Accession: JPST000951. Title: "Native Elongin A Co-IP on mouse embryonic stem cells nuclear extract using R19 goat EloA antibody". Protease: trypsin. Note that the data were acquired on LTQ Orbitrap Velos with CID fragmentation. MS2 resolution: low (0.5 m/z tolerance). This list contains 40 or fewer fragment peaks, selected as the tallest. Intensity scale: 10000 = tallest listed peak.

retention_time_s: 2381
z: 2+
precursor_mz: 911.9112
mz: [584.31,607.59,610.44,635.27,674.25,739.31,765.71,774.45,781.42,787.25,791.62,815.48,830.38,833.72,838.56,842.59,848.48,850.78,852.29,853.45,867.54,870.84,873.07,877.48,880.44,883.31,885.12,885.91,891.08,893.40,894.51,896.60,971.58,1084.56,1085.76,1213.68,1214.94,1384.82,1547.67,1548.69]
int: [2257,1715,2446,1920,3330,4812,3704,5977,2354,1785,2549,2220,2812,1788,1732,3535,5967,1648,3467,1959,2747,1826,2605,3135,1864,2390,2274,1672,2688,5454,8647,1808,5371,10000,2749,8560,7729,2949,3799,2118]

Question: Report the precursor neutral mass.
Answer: Computed: 1821.808 Da. Method: (m/z − 1.00728) × 2.

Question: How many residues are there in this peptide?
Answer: Residues: 15.

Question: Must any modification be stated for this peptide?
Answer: No modifications to list.

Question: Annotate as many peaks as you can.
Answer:
  610.44 y5
  739.31 y6 +E
  852.29 y7 +L
  584.31 b5
  842.59 b7 +EE
  971.58 b8 +E
  1084.56 b9 +L
  1213.68 b10 +E
  607.59 b10 2+
  1384.82 b12 +GN
  1547.67 b13 +Y
  774.45 b13 2+
  838.56 b14 2+ +Q
  853.45 y7 isotope
  1085.76 b9 isotope
  1548.69 b13 isotope

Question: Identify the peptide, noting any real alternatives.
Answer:
1. DALQREEELEGNYQE: high, 99%

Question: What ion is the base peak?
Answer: The peak at m/z 1084.56 comes from b9, that is, the first 9 residues (DALQREEEL), charge 1+.

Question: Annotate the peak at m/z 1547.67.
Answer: The peak at m/z 1547.67 belongs to b13, i.e. the first 13 residues (DALQREEELEGNY), charge 1+.

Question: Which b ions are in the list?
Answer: b5, b7, b8, b9, b10, b12, b13 and b14.

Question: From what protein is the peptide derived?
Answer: Elongin-A (Eloa, Q8CB77), residues 100 to 114.